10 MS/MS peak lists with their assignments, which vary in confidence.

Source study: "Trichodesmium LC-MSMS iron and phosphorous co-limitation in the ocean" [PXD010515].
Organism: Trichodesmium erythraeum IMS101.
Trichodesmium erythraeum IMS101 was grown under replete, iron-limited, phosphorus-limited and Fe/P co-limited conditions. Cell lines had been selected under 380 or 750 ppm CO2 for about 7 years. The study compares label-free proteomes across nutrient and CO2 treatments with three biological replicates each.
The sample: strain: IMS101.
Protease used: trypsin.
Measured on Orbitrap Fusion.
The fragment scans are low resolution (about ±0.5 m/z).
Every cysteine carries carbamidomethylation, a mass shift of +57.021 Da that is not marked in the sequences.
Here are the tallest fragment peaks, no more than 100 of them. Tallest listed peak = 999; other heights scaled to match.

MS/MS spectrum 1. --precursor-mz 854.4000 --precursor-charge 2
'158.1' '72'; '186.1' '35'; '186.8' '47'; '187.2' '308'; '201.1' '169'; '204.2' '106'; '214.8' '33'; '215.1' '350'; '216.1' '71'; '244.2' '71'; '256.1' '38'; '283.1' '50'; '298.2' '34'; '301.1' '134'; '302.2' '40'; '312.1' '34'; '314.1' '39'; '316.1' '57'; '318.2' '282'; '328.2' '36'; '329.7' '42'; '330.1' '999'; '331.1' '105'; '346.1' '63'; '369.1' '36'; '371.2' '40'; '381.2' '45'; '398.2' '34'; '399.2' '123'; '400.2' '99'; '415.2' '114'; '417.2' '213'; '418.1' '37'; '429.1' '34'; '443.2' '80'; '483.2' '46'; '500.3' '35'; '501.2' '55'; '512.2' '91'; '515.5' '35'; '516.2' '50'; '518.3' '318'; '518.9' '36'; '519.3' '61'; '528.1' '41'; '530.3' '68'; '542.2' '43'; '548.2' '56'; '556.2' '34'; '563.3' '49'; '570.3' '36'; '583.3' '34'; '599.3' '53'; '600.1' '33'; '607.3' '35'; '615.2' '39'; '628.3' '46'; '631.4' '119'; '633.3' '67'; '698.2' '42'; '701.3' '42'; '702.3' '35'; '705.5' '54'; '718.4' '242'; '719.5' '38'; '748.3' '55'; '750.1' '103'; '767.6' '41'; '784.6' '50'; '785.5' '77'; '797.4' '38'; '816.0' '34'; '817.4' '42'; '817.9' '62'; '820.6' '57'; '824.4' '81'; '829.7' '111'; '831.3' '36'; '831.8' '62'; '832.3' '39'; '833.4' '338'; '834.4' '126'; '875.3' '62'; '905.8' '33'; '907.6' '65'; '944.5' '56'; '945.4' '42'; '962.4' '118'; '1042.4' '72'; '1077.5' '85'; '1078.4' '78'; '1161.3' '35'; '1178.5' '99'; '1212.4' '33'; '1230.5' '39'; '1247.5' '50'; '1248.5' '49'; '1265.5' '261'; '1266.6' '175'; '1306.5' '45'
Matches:
- DVDISTDEN[Deamidated]SITVNGK (good)
Assignments: 330.1 b3; 215.1 b2; 833.4 y8; 518.3 y5; 187.2 a2; 318.2 y3; 1265.5 y12; 718.4 y7; 417.2 y4; 1266.6 y12 13C; 301.1 y3-NH3; 834.4 y8 13C; 399.2 y4-H2O; 631.4 y6 or b6; 962.4 y9; 415.2 a4; 204.2 y2; 1178.5 y11; 512.2 b5-H2O; 1077.5 y10; 443.2 b4; 530.3 b5; 875.3 b8; 944.5 y9-H2O; 501.2 y5-NH3; 1247.5 y12-H2O; 701.3 y7-NH3; 719.5 y7 13C; 418.1 y4 13C; 186.1 y2-H2O; 500.3 y5-H2O; 312.1 b3-H2O

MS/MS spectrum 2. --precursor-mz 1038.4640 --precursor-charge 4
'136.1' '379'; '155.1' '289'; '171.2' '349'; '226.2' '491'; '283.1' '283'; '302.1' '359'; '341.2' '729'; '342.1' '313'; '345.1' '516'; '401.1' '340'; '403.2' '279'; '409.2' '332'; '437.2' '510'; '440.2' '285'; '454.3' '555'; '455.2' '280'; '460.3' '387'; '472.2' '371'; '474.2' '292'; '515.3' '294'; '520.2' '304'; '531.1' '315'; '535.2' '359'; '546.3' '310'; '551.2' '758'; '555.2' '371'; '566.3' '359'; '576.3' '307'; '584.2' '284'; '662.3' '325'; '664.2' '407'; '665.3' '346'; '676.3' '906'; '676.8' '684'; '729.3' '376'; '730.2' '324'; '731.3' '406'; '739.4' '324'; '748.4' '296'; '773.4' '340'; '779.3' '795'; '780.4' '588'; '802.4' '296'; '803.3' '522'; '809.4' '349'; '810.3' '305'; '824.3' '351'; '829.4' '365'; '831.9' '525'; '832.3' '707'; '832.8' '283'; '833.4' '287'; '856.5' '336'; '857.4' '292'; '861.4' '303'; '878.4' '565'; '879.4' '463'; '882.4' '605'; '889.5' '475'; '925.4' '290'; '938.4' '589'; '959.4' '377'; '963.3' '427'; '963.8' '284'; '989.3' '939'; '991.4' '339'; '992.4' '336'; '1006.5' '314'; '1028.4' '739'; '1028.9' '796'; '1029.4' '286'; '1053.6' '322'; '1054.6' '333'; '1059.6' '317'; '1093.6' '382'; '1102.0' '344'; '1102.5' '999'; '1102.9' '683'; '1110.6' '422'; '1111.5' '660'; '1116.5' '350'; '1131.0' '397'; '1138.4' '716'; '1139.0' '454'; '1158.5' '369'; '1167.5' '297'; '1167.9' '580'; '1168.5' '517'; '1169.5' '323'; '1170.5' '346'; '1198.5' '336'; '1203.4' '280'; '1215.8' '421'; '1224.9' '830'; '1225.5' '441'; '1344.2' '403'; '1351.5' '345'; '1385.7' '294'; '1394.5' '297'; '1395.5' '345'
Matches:
- YTNNASYFPGFTPQIDMFYETPVDGSPADDSFDRER selected as M+1 (fair)
- YTN[Deamidated]NASYFPGFTPQIDMFYETPVDGSPADDSFDRER (speculative)
A deamidated peptide is hard to tell from a heavier isotope of the unmodified one.
Assignments (best match): 1102.5 y19^2; 1224.9 y21^2; 1028.9 y18^2; 1110.6 y9; 460.3 y3; 136.1 imm(Y); 809.4 y6; 1351.5 y12; 1394.5 y24^2; 1167.5 y20^2 or y30^3; 963.8 y25^3

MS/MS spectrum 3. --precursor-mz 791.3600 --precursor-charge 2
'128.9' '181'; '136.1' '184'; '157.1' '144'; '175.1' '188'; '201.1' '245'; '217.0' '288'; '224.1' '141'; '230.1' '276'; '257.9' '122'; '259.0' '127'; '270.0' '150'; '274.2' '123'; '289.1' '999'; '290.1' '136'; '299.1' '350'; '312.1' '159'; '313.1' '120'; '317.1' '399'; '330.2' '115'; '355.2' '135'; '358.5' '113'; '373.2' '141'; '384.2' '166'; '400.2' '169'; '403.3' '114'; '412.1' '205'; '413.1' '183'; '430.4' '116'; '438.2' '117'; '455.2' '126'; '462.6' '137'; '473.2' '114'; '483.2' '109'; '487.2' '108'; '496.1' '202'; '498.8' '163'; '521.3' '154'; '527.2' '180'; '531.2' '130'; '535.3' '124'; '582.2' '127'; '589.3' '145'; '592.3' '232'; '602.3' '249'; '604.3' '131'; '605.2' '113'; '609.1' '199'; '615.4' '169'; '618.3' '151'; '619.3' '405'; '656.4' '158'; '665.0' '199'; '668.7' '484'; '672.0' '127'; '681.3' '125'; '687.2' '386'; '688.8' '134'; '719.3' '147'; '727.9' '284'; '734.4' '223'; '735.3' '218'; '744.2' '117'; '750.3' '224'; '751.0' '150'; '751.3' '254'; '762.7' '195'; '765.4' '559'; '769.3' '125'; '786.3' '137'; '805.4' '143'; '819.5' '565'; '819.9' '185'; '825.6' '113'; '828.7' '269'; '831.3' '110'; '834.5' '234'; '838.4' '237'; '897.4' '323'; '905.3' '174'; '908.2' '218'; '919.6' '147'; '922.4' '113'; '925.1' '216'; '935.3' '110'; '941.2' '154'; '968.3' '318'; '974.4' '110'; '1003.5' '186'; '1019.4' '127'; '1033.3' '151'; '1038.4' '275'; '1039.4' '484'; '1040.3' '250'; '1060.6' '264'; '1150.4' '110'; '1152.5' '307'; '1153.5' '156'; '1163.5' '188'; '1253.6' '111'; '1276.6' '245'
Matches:
- DNSIIAAYDQSN[Deamidated]NR (tentative)
- DNSIIAAYDQ[Deamidated]SNNR (speculative)
- DNSIIAAYDQSNN[Deamidated]R (speculative)
Positional isomers that this scan does not fully resolve.
Assignments (best match): 289.1 y2 or a3; 1039.4 y9; 619.3 y5; 317.1 b3; 299.1 b3-H2O; 897.4 y7; 968.3 y8; 1152.5 y10; 230.1 b2; 1040.3 y9 13C; 602.3 y5-NH3; 412.1 b4-H2O; 175.1 y1; 136.1 imm(Y); 1153.5 y10 13C; 157.1 y1-H2O; 473.2 y4-H2O

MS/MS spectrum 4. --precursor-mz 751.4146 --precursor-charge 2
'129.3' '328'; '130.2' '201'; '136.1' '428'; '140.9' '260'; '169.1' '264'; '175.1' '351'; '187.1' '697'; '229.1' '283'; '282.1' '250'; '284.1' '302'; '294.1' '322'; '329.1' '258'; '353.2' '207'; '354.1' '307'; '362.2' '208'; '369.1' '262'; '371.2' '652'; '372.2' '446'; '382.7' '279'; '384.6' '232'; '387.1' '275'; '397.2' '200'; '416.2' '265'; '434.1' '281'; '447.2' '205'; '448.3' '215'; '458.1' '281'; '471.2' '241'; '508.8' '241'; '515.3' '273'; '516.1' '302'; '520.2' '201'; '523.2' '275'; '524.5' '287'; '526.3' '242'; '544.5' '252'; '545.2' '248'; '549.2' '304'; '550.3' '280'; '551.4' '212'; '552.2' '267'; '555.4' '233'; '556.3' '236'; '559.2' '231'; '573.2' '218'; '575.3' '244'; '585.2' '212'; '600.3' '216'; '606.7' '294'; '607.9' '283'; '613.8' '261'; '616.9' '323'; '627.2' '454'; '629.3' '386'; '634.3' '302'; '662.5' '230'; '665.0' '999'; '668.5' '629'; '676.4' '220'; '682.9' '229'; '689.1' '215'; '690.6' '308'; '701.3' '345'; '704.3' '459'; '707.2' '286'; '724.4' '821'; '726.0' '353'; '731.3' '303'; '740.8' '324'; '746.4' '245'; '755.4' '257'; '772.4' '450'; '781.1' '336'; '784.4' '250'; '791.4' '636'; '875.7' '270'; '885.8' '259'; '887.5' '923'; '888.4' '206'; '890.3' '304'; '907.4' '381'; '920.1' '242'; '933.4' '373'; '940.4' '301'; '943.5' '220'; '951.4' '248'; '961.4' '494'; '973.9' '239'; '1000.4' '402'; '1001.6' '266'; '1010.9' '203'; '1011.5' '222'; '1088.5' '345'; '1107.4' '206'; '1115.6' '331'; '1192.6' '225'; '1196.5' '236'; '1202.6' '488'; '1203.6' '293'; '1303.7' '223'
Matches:
- LSVSDIDVEQIKR (good)
Assignments: 887.5 y7; 1202.6 y10; 772.4 y6; 1000.4 y8; 175.1 y1; 1115.6 y9; 940.4 b9-H2O; 1203.6 y10 13C; 387.1 b4 or y6^2; 1001.6 y8 13C; 416.2 y3; 369.1 b4-H2O; 755.4 y6-NH3; 282.1 b3-H2O; 526.3 y4-H2O; 888.4 y7 13C

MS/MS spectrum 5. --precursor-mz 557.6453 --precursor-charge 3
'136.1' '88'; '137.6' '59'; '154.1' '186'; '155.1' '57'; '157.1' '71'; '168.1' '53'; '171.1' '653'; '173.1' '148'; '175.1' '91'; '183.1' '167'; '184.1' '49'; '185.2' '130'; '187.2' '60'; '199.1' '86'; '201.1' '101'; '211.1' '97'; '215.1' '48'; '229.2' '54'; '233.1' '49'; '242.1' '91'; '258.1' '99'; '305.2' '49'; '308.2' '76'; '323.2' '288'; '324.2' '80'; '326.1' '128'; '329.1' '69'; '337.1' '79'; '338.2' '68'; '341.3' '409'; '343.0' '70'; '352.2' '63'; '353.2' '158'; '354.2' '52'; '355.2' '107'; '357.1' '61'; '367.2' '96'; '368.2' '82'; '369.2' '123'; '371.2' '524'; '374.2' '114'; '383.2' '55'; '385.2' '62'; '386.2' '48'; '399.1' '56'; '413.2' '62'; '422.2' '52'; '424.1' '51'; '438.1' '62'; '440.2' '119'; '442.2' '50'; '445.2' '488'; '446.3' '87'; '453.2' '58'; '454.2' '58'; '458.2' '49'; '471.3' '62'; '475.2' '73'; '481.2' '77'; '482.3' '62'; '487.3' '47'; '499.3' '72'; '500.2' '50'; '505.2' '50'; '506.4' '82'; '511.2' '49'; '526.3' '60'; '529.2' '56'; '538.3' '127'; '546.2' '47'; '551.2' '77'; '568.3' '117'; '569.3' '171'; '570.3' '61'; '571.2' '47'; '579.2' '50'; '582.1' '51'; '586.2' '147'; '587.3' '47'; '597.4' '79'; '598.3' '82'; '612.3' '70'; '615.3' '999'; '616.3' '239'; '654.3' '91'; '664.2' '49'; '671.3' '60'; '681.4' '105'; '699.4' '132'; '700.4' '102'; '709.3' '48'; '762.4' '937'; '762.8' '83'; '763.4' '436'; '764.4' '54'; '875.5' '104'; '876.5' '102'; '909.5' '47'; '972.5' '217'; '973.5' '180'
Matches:
- SLQEAGLPIFGIAQAR (firm)
Assignments: 615.3 y6; 762.4 y7; 445.2 y4; 616.3 y6 13C; 972.5 y9; 183.1 b2-H2O; 173.1 a2; 586.2 b6; 699.4 b7; 440.2 b4-H2O; 568.3 b6-H2O; 374.2 y3; 681.4 b7-H2O; 875.5 y8; 201.1 b2; 175.1 y1; 446.3 y4 13C; 598.3 y6-NH3; 597.4 y6-H2O; 329.1 b3; 357.1 y3-NH3; 529.2 b5; 458.2 b4; 511.2 b5-H2O; 587.3 b6 13C; 909.5 b9

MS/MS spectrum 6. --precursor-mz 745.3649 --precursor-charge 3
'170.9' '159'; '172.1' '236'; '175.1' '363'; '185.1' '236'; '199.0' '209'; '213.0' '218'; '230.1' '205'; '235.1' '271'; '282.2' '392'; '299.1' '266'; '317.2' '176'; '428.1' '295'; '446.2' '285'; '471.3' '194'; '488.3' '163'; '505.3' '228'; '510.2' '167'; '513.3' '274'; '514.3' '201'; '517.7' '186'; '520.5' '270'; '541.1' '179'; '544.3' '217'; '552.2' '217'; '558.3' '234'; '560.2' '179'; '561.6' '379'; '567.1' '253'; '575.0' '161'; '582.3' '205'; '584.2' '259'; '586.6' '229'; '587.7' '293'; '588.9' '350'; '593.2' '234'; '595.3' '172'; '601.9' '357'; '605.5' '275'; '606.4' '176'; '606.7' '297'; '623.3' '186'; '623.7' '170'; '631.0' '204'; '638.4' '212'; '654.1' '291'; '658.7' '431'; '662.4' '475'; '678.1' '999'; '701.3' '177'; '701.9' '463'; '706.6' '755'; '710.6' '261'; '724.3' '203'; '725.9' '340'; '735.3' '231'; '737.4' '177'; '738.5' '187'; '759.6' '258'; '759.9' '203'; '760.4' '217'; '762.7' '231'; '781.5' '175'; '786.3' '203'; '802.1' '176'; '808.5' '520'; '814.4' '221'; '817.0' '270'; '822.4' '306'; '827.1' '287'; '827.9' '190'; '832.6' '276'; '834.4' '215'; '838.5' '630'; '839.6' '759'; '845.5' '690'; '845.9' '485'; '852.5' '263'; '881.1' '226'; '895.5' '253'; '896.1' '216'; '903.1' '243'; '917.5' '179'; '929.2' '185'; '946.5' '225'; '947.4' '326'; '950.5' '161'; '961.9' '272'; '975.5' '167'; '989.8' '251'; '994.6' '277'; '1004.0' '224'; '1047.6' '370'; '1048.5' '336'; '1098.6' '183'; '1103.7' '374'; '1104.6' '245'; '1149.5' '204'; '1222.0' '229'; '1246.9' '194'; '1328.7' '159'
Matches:
- DNSEVGDN[Deamidated]SLVQHPNRPLNK (firm)
Assignments: 845.5 y15^2; 838.5 y7; 701.9 y12^2; 658.7 y11^2 or b18^3; 1103.7 y9; 601.9 y10^2; 588.9 b16^3; 428.1 b4-H2O; 446.2 b4; 817.0 y14^2; 299.1 b3-H2O; 584.2 b6-H2O; 759.6 y13^2; 1104.6 y9 13C; 213.0 b2-NH3; 230.1 b2; 471.3 y4; 317.2 b3; 975.5 y8

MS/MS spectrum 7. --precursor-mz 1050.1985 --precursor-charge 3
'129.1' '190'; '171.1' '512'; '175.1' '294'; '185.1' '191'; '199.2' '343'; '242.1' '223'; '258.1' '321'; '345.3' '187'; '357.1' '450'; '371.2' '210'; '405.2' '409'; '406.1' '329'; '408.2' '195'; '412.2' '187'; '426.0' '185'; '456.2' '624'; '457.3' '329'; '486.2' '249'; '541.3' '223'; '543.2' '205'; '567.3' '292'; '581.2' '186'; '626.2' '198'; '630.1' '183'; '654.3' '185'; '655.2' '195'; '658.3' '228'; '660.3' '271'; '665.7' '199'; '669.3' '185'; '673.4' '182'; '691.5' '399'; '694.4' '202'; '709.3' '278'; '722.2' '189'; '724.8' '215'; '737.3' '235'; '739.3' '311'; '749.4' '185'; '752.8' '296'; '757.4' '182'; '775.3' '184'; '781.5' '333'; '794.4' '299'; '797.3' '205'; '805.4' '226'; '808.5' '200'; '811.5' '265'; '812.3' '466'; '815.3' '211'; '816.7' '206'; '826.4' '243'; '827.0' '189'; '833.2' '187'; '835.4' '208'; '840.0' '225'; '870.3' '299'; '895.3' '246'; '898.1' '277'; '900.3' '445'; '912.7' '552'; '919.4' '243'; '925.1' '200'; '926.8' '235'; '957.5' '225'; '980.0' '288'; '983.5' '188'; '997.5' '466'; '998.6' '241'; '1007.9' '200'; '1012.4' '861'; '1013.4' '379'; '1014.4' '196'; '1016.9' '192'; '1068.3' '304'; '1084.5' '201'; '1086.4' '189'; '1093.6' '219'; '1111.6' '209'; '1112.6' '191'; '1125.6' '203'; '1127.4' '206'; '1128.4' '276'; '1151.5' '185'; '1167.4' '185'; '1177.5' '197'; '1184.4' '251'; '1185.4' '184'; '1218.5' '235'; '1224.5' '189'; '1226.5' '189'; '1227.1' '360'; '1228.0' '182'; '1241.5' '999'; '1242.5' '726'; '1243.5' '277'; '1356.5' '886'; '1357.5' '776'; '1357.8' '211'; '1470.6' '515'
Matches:
- VVEQLKPLLDKGDMIIDGGN[Deamidated]SLYEDTER (good)
Assignments: 1241.5 y11; 1356.5 y12; 1012.4 y8; 1357.5 y12 13C; 1242.5 y11 13C; 456.2 b4; 171.1 a2; 812.3 y6; 405.2 y3; 1013.4 y8 13C; 1227.1 y22^2; 199.2 b2; 794.4 b7; 175.1 y1; 1184.4 y10; 541.3 a5; 1127.4 y9; 1224.5 y11-NH3; 1167.4 y10-NH3; 1185.4 y10 13C

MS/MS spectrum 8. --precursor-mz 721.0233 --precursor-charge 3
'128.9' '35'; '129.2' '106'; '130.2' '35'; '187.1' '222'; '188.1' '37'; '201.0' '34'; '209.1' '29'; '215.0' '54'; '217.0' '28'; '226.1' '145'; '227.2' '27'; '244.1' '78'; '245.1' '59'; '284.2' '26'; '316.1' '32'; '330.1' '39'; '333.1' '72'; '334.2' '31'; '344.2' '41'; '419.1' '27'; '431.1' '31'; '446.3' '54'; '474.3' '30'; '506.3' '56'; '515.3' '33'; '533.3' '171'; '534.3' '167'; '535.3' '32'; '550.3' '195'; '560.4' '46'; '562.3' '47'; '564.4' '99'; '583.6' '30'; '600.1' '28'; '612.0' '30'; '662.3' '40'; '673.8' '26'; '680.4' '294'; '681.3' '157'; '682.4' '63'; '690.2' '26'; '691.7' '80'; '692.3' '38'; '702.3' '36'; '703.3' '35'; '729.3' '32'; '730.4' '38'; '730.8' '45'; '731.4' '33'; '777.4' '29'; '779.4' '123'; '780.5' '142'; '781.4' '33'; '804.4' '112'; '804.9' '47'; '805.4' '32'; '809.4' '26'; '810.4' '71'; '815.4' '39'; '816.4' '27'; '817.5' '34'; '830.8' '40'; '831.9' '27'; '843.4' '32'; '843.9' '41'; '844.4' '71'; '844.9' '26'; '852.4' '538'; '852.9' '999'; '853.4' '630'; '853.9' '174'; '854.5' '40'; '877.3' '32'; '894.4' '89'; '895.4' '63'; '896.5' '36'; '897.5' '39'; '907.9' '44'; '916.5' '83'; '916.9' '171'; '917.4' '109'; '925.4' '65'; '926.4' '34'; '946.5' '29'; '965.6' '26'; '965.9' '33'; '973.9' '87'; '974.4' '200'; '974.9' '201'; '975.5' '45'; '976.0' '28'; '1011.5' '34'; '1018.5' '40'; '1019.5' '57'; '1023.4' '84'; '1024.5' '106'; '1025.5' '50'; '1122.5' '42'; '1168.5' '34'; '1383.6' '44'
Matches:
- DVDKPFLMAVEDVFSITGR + a sodium ion in place of a proton (+21.982 Da) (site open) (good)
Assignments: 852.9 y15^2; 680.4 y6; 187.1 a2; 974.4 y17^2; 550.3 b10-NH3^2 or b10-H2O^2; 916.9 y16^2; 533.3 y5; 681.3 y6 13C; 779.4 y7; 804.4 y14^2; 1023.4 y18^2; 916.5 y8; 691.7 b12^2; 333.1 y3; 446.3 y4; 330.1 b3; 815.4 b7; 730.4 y13^2; 702.3 b6; 515.3 y5-H2O; 946.5 b8; 673.8 y12^2

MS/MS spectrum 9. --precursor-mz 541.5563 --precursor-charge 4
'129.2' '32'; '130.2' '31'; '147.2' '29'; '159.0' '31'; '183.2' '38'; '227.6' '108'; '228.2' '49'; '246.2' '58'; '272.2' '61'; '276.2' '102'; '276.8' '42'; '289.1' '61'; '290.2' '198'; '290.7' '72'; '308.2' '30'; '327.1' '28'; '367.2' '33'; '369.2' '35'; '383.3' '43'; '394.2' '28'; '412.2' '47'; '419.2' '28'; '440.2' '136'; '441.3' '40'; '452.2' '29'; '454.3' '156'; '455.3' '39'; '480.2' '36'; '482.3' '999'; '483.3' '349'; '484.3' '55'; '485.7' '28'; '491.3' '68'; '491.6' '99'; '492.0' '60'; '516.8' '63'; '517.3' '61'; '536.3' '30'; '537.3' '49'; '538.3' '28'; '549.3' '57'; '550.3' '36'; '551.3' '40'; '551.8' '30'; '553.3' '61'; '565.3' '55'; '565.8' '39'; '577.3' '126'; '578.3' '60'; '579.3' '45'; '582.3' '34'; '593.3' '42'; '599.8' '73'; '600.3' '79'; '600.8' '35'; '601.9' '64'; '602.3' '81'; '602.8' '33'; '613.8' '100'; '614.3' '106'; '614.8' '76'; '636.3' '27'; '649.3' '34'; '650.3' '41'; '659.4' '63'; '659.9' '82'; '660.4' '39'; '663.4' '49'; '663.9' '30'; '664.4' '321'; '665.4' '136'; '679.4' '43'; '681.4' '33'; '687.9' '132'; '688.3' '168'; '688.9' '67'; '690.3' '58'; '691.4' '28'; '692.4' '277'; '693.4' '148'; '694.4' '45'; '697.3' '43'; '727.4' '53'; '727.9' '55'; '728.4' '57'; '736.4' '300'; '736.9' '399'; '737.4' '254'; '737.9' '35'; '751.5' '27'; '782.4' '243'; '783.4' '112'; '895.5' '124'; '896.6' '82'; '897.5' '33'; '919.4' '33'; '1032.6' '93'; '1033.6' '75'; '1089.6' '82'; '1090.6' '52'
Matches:
- DRPIPIPGN[Deamidated]GLHITQLGHVK (good)
Assignments: 482.3 b4; 736.9 y14^2; 483.3 b4 13C; 664.4 y6-NH3 or a6; 692.4 b6; 782.4 y7; 290.2 b5^2; 688.3 y13^2; 454.3 a4; 693.4 b6 13C; 440.2 y4; 895.5 y8; 783.4 y7 13C; 491.6 y14^3; 1032.6 y9; 896.6 y8 13C; 602.3 y11^2; 1033.6 y9 13C; 659.4 y12^2; 272.2 b2; 553.3 y5; 246.2 y2; 228.2 y2-H2O; 663.4 y6-H2O; 383.3 y3; 441.3 y4 13C; 369.2 b3; 681.4 y6; 536.3 y5-NH3; 147.2 y1

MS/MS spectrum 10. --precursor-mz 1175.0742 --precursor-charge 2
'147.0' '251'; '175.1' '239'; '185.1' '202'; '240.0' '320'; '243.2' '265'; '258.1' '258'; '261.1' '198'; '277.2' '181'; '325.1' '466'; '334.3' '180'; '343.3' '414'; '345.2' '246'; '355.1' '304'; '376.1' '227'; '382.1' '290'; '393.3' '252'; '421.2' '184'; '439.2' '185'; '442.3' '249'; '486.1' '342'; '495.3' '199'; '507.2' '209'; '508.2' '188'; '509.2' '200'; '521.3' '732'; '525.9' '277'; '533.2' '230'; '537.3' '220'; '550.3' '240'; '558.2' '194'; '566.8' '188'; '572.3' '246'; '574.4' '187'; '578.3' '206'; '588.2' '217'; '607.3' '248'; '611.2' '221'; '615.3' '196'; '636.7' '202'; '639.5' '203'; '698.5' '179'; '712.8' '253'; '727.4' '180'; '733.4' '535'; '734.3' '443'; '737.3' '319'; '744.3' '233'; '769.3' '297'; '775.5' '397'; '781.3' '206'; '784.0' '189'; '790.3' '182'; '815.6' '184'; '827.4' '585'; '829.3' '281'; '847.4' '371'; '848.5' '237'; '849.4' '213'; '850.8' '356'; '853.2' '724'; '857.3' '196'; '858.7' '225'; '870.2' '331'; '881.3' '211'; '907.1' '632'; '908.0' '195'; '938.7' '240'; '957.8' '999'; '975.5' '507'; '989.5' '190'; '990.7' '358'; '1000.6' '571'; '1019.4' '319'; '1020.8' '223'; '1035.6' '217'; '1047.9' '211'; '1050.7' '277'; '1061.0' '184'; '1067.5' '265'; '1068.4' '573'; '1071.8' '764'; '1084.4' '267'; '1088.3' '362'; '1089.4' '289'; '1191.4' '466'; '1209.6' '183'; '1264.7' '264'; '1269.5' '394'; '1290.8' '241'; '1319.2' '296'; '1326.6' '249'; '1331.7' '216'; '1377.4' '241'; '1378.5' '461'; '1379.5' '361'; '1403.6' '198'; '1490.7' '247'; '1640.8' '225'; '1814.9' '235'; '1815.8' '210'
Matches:
- LSGLYPAGVICEIQNPDGSMAR selected as M+1 (firm)
Assignments: 521.3 y5; 733.4 y7; 975.5 y9; 847.4 y8; 1088.3 y10; 1089.4 y10 13C; 258.1 b3; 1490.7 y13; 175.1 y1; 848.5 y8 13C; 1814.9 y17; 1815.8 y17 13C; 989.5 y18^2